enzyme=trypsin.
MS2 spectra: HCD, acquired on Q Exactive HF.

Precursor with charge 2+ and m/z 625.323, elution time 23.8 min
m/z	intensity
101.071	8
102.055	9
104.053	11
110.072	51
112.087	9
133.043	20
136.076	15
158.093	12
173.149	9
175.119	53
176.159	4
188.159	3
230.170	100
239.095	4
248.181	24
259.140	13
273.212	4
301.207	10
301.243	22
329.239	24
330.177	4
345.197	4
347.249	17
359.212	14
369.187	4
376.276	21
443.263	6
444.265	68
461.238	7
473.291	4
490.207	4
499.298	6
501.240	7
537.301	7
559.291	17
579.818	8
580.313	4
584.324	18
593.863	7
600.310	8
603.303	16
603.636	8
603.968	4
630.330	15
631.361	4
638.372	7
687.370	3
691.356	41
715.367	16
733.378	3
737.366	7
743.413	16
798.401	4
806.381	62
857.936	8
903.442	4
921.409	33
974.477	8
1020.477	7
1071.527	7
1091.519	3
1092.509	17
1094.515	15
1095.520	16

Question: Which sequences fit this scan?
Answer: (tmt)-VN(deam)DALC(cam)ATR (0.99)

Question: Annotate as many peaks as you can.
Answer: 175.119 = y1, 691.356 = y6, 806.381 = y7, 921.409 = y8, 329.239 = b1, 444.265 = b2, 559.291 = b3, 630.330 = b4, 743.413 = b5, 903.442 = b6, 974.477 = b7, 158.093 = y1-NH3, 259.140 = y2-NH3, 330.177 = y3-NH3, 490.207 = y4-NH3, 301.243 = a1, 112.087 = imm R-NH3, 133.043 = imm C(cam), 230.170 = whole tag

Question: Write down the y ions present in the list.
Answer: y1, y6, y7 and y8.

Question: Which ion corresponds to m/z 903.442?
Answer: m/z 903.442 is due to b6, that is, the first 6 residues (VNDALC), charge 1+.